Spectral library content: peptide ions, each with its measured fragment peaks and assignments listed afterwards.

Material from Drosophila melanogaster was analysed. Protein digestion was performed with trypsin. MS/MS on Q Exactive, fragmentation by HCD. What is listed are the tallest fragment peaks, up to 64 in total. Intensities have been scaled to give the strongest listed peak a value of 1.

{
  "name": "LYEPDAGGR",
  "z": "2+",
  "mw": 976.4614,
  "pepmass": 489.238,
  "mass": [101.072,102.055,112.087,115.087,116.071,119.049,120.081,129.102,136.076,158.093,159.076,175.119,181.097,185.092,187.072,209.092,213.087,215.114,232.141,249.160,265.118,272.136,272.171,276.086,277.155,284.124,286.643,288.936,289.162,293.113,318.946,324.119,343.172,360.199,367.161,373.219,378.202,395.156,406.198,413.258,415.194,458.199,475.226,497.282,512.249,554.267,555.252,561.215,572.279,601.327,683.311,701.322,864.385],
  "I": [0.01,0.06,0.02,0.02,0.02,0.01,0.02,0.04,0.87,0.03,0.02,0.09,0.04,0.02,0.02,0.08,0.04,0.02,0.03,1.00,0.06,0.03,0.02,0.01,0.34,0.03,0.15,0.02,0.13,0.06,0.07,0.07,0.04,0.71,0.01,0.01,0.01,0.02,0.02,0.01,0.02,0.03,0.18,0.02,0.02,0.02,0.05,0.02,0.95,0.02,0.13,0.37,0.14],
  "ann": ["","immonium E","immonium R-NH3","","","","","","immonium Y","y1-NH3","int(DA-CO)","y1","","int(PD-CO)","int(DA)","","int(PD)","y2-NH3","y2","a2","int(YE-CO)","y3-NH3","","","b2","int(PDA)","y6++","","y3","int(YE)","","","y4-NH3","y4","","","a3","","b3","","","y5-NH3","y5","","","y6-H2O","y6-NH3","","y6","","y7-H2O","y7","y8"]
}
Reliability: firm, 99%

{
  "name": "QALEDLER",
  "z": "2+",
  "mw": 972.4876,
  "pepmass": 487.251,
  "mass": [101.071,102.055,110.071,116.071,120.081,129.066,129.102,130.086,130.097,132.077,136.075,143.081,147.113,154.097,155.081,158.092,171.149,172.107,175.119,182.092,183.076,185.055,187.144,197.128,200.103,201.122,204.134,209.055,211.143,213.159,215.138,218.149,226.082,229.118,231.062,235.108,240.134,243.108,243.133,258.144,276.152,280.128,288.203,304.160,342.202,357.230,358.159,389.239,417.246,478.245,513.314,515.328,518.282,532.271,539.246,614.396,617.351,618.321,643.302,661.314,730.433,731.322,774.398,845.430],
  "I": [0.35,0.37,0.32,0.15,0.60,0.14,1.00,0.31,0.16,0.35,0.24,0.10,0.50,0.44,0.31,0.13,0.40,0.20,0.89,0.46,0.11,0.10,0.10,0.13,0.14,0.20,0.15,0.11,0.13,0.09,0.25,0.11,0.25,0.24,0.11,0.10,0.13,0.17,0.22,0.18,0.15,0.11,0.17,0.16,0.15,0.10,0.10,0.14,0.57,0.55,0.11,0.16,0.21,0.66,0.14,0.10,0.30,0.11,0.27,0.68,0.14,0.11,0.76,0.23],
  "ann": ["a1","immonium E","","","","","","","","","","","","","","y1-NH3","","a2","y1","b2-H2O","b2-NH3","","","","b2","","","","","","","","","","","","","","","","","","","y2","","","int(LED)","","y3","precursor-H2O++","","","","y4","b5-H2O","","","","y5-H2O","y5","","","y6","y7"]
}
Reliability: firm, 99%

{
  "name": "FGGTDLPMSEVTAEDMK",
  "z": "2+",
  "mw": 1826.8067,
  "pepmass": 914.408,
  "mass": [101.071,110.072,120.081,129.102,130.086,136.076,147.113,175.119,201.124,205.097,216.098,217.098,233.165,244.093,251.100,256.093,262.119,274.102,275.138,278.153,313.114,331.125,345.155,372.151,393.180,399.188,407.154,414.174,416.216,426.198,429.272,432.185,433.169,442.170,444.209,445.172,460.180,478.192,485.238,494.297,522.222,544.243,545.272,546.258,563.286,573.265,575.828,591.272,593.260,657.357,671.338,694.307,793.376,801.423,845.370,922.418,938.479,960.397,1009.450,1053.576,1140.492,1150.650,1237.544,1350.639],
  "I": [0.12,0.10,0.40,0.20,0.09,0.12,0.16,0.08,0.10,0.19,0.07,0.21,0.08,0.07,0.07,0.11,0.13,0.08,0.09,0.20,0.13,0.18,0.10,0.25,0.11,0.07,0.07,0.09,0.08,0.13,0.16,0.12,0.13,0.15,0.11,0.15,0.19,0.24,0.07,0.12,0.09,0.14,0.10,0.14,0.16,0.13,0.08,0.07,0.18,0.37,0.13,0.29,0.13,0.08,0.08,0.07,0.09,0.19,0.18,0.07,0.10,0.26,1.00,0.07],
  "ann": ["","","immonium F","y1-H2O","y1-NH3","","y1","","int(VT)","b2","int(GGT)","","","","","int(GTD-H2O)","b3","int(GTD)","","y2","","int(GGTD)","b4-H2O","","y3","","","","","","","","","","","int(PMSE)","b5-H2O","b5","","","y4","int(PMSEV)","","","a6","b6-H2O","","b6","y5","","","y6","y7","","","y8","","","y9","","y10","","y11","y12"]
}
Reliability: firm, 99%

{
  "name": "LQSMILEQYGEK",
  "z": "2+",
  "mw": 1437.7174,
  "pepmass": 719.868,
  "mass": [101.071,102.055,104.053,110.072,120.081,129.066,129.102,130.087,131.118,136.076,143.082,147.113,175.119,183.149,185.128,187.071,191.085,197.128,198.087,199.181,208.097,214.155,215.139,216.098,217.137,219.080,225.124,227.175,242.150,243.132,243.157,258.109,258.145,294.146,311.172,312.150,329.182,332.164,333.177,339.167,347.138,350.135,371.192,415.203,442.211,443.198,445.250,493.214,496.240,556.283,574.296,606.290,607.275,624.299,654.319,735.332,753.342,866.426,979.510,1093.571,1094.567,1110.551,1197.583,1308.620],
  "I": [0.23,0.07,0.06,0.07,0.15,0.06,0.48,0.14,1.00,0.25,0.08,0.25,0.09,0.06,0.06,0.06,0.07,0.07,0.10,0.09,0.20,0.09,0.06,0.13,0.06,0.19,0.44,0.09,0.92,0.09,0.06,0.08,0.08,0.08,0.28,0.07,0.37,0.29,0.32,0.10,0.08,0.08,0.13,0.07,0.11,0.11,0.11,0.08,0.51,0.07,0.07,0.12,0.21,0.27,0.08,0.12,0.38,0.67,0.35,0.06,0.09,0.18,0.66,0.08],
  "ann": ["immonium Q","immonium E","immonium M","","","","y1-H2O","y1-NH3","","immonium Y","","y1","","","","int(GE)","int(SM-CO)","","int(QS-H2O)","int(IL-CO)","","a2","int(LE-CO)","int(QS)","","int(SM)","b2-NH3","int(IL)","b2","int(LE)","","int(EQ)","y2-H2O","","b3-H2O","","b3","int(SMI)","y3","","int(QSM)","int(YGE)","int(LEQ)","","b4-H2O","b4-NH3","int(SMIL)","","y4","b5-NH3","","y5-H2O","y5-NH3","y5","y11-H2O++","y6-H2O","y6","y7","y8","","","y9","y10","y11-NH3"]
}
Reliability: firm, 99%